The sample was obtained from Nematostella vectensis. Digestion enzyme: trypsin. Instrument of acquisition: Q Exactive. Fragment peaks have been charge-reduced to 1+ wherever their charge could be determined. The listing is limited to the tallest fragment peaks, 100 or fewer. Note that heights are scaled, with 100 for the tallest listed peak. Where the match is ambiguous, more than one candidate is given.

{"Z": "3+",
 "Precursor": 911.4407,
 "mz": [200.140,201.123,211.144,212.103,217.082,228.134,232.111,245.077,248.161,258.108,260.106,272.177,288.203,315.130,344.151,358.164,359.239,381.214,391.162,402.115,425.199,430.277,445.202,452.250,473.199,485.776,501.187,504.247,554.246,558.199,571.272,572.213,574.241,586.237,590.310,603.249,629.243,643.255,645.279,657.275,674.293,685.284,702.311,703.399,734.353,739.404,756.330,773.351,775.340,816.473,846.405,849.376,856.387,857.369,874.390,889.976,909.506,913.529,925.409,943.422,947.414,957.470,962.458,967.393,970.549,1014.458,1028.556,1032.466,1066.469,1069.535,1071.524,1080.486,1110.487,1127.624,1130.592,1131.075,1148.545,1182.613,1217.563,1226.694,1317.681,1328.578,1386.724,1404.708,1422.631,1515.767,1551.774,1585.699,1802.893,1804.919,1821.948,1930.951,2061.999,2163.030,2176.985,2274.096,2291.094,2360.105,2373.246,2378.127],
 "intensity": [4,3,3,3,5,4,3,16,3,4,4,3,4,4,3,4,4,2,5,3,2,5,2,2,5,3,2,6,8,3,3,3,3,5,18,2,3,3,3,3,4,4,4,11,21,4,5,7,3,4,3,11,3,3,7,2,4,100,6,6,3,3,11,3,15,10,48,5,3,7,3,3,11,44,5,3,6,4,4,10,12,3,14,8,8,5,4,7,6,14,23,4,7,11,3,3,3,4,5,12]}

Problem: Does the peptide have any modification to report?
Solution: Yes, the peptide carries carbamidomethylation on C14 and carbamidomethylation on C21.

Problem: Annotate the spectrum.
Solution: 913.529 y8 | 1028.556 y9 | 1127.624 y10 | 590.310 y5 | 245.077 int(DE) | 1386.724 y12 | 703.399 y6 | 1226.694 y11 | 1014.458 b10-H2O | 554.246 b5-NH3 | 874.390 b8 | 773.351 b7 | 943.422 b9-H2O | 391.162 int(MATS) | 217.082 int(DE-CO) | 756.330 b7-NH3 | 1515.767 y13 | 1032.466 b10 | 430.277 y4 | 200.140 a2 | 228.134 b2 | 685.284 b6-NH3 | 260.106 int(C[Carbamidomethyl]V) | 288.203 y2 | 315.130 int(GQE) | 258.108 int(QE) | 816.473 y7 | 702.311 b6 | 359.239 y3 | 856.387 b8-H2O | 571.272 b5 | 232.111 int(C[Carbamidomethyl]V-CO) | 1328.578 b13-H2O | 2291.094 y21 | 211.144 int(PL) | 857.369 b8-NH3 | 846.405 a8 | 425.199 b4-NH3

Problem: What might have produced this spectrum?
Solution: {"QVVDEMATSAGQEC[Carbamidomethyl]VVDPLLC[Carbamidomethyl]AALR": 0.99}

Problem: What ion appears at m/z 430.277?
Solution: The signal at m/z 430.277 is annotated y4: the last 4 residues (AALR), charge 1+.

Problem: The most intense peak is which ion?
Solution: Assignment for m/z 913.529: y8, i.e. the last 8 residues (PLLCAALR), charge 1+.

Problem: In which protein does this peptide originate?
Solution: Nck-associated protein 1 homolog (napA, A7RU46), residues 951 to 975.